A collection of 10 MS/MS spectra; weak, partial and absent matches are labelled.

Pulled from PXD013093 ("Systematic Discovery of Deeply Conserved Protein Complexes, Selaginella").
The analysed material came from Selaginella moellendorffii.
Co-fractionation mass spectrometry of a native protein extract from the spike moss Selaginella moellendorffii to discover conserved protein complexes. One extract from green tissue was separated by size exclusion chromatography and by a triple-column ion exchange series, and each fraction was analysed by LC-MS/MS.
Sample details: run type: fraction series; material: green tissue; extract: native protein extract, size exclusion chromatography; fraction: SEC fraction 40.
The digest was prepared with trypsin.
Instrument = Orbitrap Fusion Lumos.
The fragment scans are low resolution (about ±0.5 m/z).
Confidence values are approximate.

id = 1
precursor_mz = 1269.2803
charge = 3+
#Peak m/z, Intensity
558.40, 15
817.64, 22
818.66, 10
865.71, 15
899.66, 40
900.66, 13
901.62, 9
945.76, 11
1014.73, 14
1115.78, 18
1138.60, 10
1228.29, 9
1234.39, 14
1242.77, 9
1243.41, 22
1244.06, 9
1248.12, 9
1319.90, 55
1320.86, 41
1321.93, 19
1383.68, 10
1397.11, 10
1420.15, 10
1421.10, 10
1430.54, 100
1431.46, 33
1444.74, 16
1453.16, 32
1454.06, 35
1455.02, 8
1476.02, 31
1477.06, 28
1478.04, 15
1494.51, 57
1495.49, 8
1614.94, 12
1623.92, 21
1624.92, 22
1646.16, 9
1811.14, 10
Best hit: LFEDQALKPGM[Oxidation]GPFYVSSSSGLGVGFTDPDEPSNLK picked at isotope +3 [moderate, 80%]; else LFEDQALKP[Oxidation]GMGPFYVSSSSGLGVGFTDPDEPSNLK picked at isotope +3 [very low, 10%]; else something unlisted [very low, 10%]
Assignments (first sequence):
ion	m/z
y8	899.66
y9 +D	1014.73
y10 +T	1115.78
y12 +GF	1319.90
y14 +GV	1476.02
y16 +GL	1646.16
b7	817.64
b8 +K	945.76
b24++	1242.77
b28++	1453.16
y28-H2O++	1421.10
y10++ or y5	558.40
b7 isotope	818.66
y8 isotope	900.66
y12 isotope	1320.86
y14 isotope	1477.06

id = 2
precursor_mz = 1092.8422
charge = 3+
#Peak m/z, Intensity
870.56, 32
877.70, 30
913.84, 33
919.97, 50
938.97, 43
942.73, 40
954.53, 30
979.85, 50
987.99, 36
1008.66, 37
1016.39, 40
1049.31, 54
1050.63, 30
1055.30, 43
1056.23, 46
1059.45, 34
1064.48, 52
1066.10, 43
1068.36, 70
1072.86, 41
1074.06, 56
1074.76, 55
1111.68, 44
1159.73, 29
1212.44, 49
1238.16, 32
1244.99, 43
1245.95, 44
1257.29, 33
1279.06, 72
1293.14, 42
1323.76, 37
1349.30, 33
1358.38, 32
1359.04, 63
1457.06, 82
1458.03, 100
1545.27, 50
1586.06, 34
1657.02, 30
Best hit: DWSDGKPDGAGGGFGLTAEPDVTIQEISPDDK picked at isotope +2 [low, 45%]; else something unlisted [low, 55%]
Assignments:
ion	m/z
y15	1657.02
y25++	1244.99
b21++	1016.39

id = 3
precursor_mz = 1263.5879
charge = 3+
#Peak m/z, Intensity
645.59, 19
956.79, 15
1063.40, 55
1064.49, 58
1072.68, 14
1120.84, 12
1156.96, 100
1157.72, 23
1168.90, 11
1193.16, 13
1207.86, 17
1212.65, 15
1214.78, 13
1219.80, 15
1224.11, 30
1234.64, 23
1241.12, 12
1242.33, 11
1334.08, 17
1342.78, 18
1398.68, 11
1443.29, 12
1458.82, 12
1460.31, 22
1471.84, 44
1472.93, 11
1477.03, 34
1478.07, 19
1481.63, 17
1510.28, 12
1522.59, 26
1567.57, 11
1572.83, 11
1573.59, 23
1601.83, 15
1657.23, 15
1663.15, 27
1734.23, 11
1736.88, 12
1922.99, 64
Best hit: ANFGSGVTIGSLDTGVWPESASFDDSSFDPVPNTWK picked at isotope +1 [low, 60%]; else something unlisted [low, 40%]
Assignments:
ion	m/z
y5	645.59
y8 +DPV	956.79
y19++	1063.40
y20++ +W	1156.96
y22++ +GV	1234.64
y24++ +DT	1342.78
b13	1219.80
b16 +TGV	1477.03
b17 +W	1663.15
b16 isotope	1478.07

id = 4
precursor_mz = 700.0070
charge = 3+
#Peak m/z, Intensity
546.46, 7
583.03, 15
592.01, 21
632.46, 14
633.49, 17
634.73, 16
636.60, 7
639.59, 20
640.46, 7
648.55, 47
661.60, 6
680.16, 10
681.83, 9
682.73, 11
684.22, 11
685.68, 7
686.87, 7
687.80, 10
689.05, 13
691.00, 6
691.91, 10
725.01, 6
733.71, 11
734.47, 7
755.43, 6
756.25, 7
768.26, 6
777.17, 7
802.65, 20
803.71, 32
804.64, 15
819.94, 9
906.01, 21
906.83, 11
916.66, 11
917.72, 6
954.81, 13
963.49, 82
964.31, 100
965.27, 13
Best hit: TADGDEGGTHQLIVASINN[Deamidated]GK [low, 60%]; else TADGDEGGTHQLIVASIN[Deamidated]NGK [very low, 15%]; else something unlisted [very low, 25%]
Assignments (first sequence):
ion	m/z
y5	546.46
y6 +S	633.49
y8 +VA	803.71
y9 +I	916.66
y18++	906.01
y19++ +D	963.49
b12++	592.01
b15++ +IVA	733.71
b16++ +S	777.17
b12-H2O++	583.03
y8 isotope	804.64
y9 isotope	917.72

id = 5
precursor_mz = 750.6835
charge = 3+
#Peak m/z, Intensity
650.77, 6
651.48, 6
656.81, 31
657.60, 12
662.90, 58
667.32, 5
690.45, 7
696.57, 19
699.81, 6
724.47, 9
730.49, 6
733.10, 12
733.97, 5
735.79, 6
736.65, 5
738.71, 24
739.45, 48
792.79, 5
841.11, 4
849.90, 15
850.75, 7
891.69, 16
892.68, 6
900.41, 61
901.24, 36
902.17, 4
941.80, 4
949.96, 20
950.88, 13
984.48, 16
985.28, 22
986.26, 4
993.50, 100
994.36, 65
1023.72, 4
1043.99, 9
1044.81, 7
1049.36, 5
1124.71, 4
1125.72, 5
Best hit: YTSVTNNHAHTSNNEELYR [high, 90%]
Assignments:
ion	m/z
y11++	667.32
y12++ +H	735.79
y13++ +N	792.79
y14++ +N	849.90
y16++ +VT	949.96
y17++ +S	993.50
y17+++	662.90
y18++ +T	1043.99
y18+++	696.57
y17-H2O++	984.48
y15++ or b16++	900.41

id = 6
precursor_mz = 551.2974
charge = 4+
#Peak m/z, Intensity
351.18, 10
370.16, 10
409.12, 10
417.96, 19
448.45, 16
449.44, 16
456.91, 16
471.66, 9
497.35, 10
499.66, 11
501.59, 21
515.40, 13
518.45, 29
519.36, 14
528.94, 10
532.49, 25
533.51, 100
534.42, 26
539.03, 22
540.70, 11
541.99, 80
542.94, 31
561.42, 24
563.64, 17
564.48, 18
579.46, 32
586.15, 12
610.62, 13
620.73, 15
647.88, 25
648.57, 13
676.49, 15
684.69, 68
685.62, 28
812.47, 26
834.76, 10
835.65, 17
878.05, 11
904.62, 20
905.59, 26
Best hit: AHAVHPITAVQLEWSLWSR picked at isotope +1 [moderate, 80%]; else something unlisted [very low, 20%]
Assignments:
ion	m/z
y3 +WSR	448.45
y4 +L	561.42
y5 +S	648.57
y6++ +W	417.96
y8++ +LE	539.03
b10++	499.66
b11++ +Q	563.64
b13++ +LE	684.69

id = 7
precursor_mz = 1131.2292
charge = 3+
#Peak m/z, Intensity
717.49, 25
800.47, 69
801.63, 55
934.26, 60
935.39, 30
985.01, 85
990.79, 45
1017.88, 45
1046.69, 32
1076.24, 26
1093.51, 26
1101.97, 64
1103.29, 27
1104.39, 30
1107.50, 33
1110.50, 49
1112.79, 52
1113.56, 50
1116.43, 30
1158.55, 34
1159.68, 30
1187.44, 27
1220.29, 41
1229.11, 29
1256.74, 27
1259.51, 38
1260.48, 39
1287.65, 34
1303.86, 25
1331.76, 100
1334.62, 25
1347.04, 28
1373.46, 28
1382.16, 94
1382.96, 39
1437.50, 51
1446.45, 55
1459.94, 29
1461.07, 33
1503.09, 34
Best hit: WAELETGSTTLSFTPLEQ[Deamidated]HETAITGGVQTASK [very low, 35%]; else WAELETGSTTLSFTPLEQHETAITGGVQ[Deamidated]TASK [very low, 20%]; else something unlisted [low, 45%]
Assignments (first sequence):
ion	m/z
y19++	985.01
y21++ +SF	1101.97
y22++ +L	1158.55
y24++ +TT	1259.51
y26++ +GS	1331.76
y27++ +T	1382.16
y29++ +LE	1503.09
b10	1076.24
y27-H2O++	1373.46
y21-NH3++ or y21-H2O++	1093.51

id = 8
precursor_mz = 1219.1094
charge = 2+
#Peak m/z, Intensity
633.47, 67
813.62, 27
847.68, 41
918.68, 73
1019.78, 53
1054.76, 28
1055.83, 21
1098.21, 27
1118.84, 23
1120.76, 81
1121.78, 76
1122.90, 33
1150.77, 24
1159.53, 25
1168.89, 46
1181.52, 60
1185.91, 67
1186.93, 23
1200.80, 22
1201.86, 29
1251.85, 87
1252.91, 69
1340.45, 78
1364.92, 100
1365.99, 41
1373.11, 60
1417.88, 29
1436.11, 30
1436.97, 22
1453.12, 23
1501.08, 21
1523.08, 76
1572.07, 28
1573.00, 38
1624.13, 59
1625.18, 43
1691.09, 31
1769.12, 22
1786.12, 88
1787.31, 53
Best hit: NAWSVAAITSAIMTTATIQDNEK picked at isotope +1 [very high, 99%]
Assignments:
ion	m/z
y5	633.47
y7 +TI	847.68
y8 +A	918.68
y9 +T	1019.78
y10 +T	1120.76
y11 +M	1251.85
y12 +I	1364.92
y13 +A	1436.11
y14 +S	1523.08
y15 +T	1624.13
b8	813.62
b12	1185.91
b14 +MT	1417.88
b17 +TAT	1691.09
b11-H2O	1054.76
b12-NH3	1168.89
b15-H2O	1501.08
b16-H2O	1572.07
b16-NH3	1573.00
b18-H2O	1786.12
b11-H2O isotope	1055.83
b12 isotope	1186.93
y11 isotope	1252.91
y12 isotope	1365.99
y13 isotope	1436.97
y15 isotope	1625.18
b18-H2O isotope	1787.31

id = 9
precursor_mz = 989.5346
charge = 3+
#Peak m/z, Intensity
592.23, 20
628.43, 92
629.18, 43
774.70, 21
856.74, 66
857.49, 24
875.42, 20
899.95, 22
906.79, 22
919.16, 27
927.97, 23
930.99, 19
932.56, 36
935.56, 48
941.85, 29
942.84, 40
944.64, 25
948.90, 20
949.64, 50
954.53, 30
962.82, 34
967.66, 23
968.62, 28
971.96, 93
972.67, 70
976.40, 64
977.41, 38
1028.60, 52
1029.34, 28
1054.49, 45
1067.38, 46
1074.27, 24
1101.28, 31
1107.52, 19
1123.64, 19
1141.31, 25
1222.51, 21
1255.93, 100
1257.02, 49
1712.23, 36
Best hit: VATDVDVYIPVAIAVNAPPLPGANAEVYK [low, 60%]; else something unlisted [low, 40%]
Assignments:
ion	m/z
y9	948.90
y12 +PPL	1255.93
y12++	628.43
b17	1712.23
b17++	856.74
b19-H2O++	944.64
y12 isotope	1257.02

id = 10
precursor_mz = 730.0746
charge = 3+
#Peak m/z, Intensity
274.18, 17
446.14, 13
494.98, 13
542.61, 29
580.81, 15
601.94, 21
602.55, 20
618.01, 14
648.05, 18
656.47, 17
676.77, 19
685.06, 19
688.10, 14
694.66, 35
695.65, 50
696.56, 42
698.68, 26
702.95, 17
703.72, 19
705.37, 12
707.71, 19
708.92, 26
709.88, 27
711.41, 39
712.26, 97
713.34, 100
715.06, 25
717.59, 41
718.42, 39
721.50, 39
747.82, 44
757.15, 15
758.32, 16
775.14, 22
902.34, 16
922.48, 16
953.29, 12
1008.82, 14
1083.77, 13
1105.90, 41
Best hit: PSGEKPVPPPPPPPEPLTGAVK [low, 50%]; else something unlisted [low, 50%]
Assignments:
ion	m/z
y10	1008.82
y11 +P	1105.90
y12++ +P	601.94
y15++ +PPP	747.82
b7	695.65
b11	1083.77
b11++	542.61
b14++ +PPP	688.10